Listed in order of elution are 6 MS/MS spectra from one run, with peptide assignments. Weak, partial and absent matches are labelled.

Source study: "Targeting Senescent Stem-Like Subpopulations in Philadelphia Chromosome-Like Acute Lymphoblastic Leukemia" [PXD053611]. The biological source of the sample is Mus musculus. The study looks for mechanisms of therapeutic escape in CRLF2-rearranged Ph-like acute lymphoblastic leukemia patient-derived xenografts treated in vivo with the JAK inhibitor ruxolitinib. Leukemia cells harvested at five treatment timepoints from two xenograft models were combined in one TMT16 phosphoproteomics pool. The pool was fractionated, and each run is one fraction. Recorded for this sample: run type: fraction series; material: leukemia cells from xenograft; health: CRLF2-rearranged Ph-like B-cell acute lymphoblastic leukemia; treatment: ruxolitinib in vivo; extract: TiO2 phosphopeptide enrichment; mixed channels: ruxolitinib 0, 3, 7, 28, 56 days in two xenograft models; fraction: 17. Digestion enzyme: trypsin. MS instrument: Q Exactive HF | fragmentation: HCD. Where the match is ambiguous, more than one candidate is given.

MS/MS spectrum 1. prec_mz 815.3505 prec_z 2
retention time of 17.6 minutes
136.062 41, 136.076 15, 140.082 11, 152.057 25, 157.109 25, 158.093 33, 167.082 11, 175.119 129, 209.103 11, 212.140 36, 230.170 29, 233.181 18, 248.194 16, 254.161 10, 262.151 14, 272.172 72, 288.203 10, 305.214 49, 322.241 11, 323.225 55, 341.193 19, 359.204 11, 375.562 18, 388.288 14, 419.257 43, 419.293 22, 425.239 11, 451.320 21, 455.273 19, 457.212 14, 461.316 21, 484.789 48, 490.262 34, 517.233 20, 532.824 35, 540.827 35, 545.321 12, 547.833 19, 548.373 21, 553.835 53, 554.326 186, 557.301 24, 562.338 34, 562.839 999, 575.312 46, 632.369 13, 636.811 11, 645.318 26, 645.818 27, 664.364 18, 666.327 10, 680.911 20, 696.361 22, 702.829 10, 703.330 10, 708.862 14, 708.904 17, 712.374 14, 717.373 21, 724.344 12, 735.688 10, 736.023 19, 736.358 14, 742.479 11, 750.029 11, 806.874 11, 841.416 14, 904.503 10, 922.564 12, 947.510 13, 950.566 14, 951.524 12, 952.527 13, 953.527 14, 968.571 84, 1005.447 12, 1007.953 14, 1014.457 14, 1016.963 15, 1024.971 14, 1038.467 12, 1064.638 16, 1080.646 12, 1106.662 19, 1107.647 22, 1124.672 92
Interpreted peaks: none
Peptide call: none found

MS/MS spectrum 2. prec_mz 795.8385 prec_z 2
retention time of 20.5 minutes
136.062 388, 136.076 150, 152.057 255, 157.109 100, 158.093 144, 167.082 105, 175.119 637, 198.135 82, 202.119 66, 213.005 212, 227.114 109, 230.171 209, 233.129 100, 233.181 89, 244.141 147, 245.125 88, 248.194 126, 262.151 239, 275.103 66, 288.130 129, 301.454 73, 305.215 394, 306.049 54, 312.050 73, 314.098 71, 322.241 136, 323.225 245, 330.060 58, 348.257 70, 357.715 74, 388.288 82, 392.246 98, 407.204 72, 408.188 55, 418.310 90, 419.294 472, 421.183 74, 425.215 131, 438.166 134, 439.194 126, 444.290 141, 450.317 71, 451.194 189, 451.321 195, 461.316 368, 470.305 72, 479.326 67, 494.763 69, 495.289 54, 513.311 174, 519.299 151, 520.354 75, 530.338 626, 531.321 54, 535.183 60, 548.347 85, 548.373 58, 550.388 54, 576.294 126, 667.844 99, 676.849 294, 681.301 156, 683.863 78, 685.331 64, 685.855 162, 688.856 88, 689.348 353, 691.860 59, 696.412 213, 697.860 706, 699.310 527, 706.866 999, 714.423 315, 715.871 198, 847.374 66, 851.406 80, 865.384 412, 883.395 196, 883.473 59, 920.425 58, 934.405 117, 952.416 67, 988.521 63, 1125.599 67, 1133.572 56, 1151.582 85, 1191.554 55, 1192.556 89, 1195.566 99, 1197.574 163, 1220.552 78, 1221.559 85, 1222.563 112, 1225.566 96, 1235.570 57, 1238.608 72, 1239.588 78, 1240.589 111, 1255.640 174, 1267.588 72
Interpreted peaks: none
Peptide call: no reliable match

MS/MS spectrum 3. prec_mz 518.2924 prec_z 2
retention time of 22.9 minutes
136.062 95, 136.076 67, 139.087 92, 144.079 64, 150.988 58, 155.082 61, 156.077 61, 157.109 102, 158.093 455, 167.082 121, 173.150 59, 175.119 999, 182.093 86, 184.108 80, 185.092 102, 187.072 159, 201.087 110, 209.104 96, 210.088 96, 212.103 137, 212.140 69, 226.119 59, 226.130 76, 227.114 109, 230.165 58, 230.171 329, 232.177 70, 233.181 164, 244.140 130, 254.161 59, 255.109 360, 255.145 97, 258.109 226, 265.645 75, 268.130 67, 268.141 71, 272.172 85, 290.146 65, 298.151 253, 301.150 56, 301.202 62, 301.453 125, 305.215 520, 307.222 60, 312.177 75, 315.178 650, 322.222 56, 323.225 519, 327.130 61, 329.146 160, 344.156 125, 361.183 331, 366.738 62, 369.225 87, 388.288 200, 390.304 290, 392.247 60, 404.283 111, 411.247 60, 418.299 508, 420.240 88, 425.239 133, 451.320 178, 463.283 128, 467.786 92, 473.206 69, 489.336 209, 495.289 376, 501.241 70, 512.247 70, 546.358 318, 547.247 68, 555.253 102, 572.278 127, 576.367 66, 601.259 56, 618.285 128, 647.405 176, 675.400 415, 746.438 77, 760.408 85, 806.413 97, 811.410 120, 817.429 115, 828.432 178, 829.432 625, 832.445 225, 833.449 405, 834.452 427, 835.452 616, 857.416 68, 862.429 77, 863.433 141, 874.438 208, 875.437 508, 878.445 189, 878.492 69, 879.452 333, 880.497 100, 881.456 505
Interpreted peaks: none
Peptide call: none found

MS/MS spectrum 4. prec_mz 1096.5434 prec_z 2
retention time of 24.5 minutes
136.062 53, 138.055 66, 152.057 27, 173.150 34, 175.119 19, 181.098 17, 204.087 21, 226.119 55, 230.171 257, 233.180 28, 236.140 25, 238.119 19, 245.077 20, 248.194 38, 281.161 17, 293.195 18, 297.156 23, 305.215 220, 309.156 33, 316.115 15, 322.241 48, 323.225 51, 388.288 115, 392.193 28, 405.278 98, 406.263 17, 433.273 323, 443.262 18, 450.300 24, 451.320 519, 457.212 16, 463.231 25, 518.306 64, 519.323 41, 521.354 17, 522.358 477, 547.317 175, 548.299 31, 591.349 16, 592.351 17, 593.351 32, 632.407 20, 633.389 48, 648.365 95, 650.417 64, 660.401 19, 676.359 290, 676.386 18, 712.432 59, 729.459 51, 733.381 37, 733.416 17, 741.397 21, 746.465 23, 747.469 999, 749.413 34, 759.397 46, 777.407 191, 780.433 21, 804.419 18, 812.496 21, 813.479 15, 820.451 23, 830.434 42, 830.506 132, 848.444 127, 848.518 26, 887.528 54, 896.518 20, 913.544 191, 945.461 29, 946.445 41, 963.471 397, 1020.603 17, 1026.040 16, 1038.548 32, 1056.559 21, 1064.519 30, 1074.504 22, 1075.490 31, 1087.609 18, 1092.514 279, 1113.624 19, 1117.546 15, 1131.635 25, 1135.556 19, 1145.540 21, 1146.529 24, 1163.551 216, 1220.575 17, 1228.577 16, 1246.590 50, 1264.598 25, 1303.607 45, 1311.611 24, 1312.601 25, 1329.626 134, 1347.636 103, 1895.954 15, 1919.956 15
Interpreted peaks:
* 451.320 = y1 +K[+304.2071]
* 522.358 = y2 +A
* 650.417 = y3 +Q
* 747.469 = y4 +P
* 433.273 = b1 +[+304.2071]-Q
* 547.317 = b2 +N
* 676.359 = b3 +E
* 777.407 = b4 +T
* 848.444 = b5 +A
* 963.471 = b6 +D
* 1092.514 = b7 +E
* 1163.551 = b8 +A
* 1264.598 = b9 +T
* 632.407 = y3-H2O
* 633.389 = y3-NH3
* 729.459 = y4-H2O
* 830.506 = y5-H3PO4
* 1131.635 = y8-H3PO4
* 759.397 = b4-H2O
* 830.434 = b5-H2O
* 945.461 = b6-H2O
* 946.445 = b6-NH3
* 1074.504 = b7-H2O
* 1075.490 = b7-NH3
* 1145.540 = b8-H2O
* 1146.529 = b8-NH3
* 1246.590 = b9-H2O
* 1347.636 = b10-H3PO4
* 405.278 = a1
* 519.323 = a2
* 648.365 = a3
* 749.413 = a4
* 820.451 = a5
* 1064.519 = a7
* 1135.556 = a8
* 226.119 = internal PQ
* 245.077 = internal DE
* 297.156 = internal PQA
* 316.115 = internal ADE
* 305.215 = whole tag
Peptide call: [+304.2071]-QNETADEATT[+79.9663]PQAK[+304.2071], probability 0.90; else [+304.2071]-QNETADEAT[+79.9663]TPQAK[+304.2071], probability 0.10
Calculated monoisotopic mass: 2191.0655 Da; Protein's organism: Mus musculus

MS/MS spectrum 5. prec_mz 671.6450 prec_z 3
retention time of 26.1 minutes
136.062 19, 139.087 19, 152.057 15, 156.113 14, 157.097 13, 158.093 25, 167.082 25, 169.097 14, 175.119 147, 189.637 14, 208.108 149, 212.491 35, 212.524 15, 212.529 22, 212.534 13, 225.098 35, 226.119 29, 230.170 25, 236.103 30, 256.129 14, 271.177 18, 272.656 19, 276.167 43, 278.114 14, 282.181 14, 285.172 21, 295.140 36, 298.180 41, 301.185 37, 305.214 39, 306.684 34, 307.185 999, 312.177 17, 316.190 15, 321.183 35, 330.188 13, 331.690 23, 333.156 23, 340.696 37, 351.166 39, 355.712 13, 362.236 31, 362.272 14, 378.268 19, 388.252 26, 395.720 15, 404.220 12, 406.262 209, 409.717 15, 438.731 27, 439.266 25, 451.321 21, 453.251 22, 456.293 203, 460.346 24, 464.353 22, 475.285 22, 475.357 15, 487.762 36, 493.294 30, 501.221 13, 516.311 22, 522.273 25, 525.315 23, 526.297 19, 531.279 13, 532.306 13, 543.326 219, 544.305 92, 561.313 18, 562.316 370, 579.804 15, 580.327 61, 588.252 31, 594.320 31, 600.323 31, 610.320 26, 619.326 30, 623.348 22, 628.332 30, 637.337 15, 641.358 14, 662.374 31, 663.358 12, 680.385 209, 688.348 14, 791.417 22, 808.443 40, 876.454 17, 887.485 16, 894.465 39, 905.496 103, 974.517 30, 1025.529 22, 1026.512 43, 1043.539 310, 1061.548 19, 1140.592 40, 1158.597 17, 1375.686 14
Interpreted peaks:
* 175.119 = y1 +R
* 456.293 = y4 +PAL
* 543.326 = y5 +S
* 680.385 = y6 +H
* 340.696 = y6(2+)
* 808.443 = y7 +Q
* 905.496 = y8 +P
* 453.251 = y8(2+)
* 406.262 = b1 +[+304.2071]-T
* 493.294 = b2 +S
* 158.093 = y1-NH3
* 271.177 = y2-NH3
* 439.266 = y4-NH3
* 525.315 = y5-H2O
* 526.297 = y5-NH3
* 662.374 = y6-H2O
* 663.358 = y6-NH3
* 331.690 = y6-H2O(2+)
* 791.417 = y7-NH3
* 395.720 = y7-H2O(2+)
* 887.485 = y8-H2O
* 974.517 = y9-H3PO4
* 487.762 = y9-H3PO4(2+)
* 1061.548 = y10-H3PO4
* 531.279 = y10-H3PO4(2+)
* 1158.597 = y11-H3PO4
* 579.804 = y11-H3PO4(2+)
* 628.332 = y12-H3PO4(2+)
* 475.285 = b2-H2O
* 562.316 = b3-H3PO4
* 378.268 = a1
* 256.129 = internal SPA
* 282.181 = internal PAL
* 305.214 = whole tag
Peptide call: [+304.2071]-TSS[+79.9663]PPSS[+79.9663]PQHSPALR, probability 0.98
Calculated monoisotopic mass: 2011.9090 Da; Protein's organism: Mus musculus

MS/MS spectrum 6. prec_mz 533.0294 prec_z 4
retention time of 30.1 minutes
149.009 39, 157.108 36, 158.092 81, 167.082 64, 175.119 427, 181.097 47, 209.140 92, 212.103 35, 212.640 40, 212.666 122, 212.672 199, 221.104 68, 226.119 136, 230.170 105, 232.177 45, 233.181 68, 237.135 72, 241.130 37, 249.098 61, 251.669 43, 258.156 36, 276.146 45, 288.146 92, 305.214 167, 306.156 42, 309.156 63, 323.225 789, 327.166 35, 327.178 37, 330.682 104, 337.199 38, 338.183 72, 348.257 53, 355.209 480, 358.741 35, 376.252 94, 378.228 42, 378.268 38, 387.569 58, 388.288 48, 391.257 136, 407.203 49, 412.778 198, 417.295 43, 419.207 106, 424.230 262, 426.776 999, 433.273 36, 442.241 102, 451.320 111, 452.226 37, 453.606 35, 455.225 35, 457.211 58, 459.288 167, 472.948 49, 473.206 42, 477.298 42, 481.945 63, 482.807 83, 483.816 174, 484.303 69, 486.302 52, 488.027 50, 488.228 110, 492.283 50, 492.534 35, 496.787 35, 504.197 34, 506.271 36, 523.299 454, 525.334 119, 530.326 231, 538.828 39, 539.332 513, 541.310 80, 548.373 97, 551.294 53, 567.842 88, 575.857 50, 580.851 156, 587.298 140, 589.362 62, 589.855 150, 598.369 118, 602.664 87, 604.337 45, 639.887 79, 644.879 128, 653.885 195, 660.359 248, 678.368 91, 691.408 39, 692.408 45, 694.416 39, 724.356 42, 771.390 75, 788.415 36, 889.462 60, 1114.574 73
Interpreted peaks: none
Peptide call: unidentified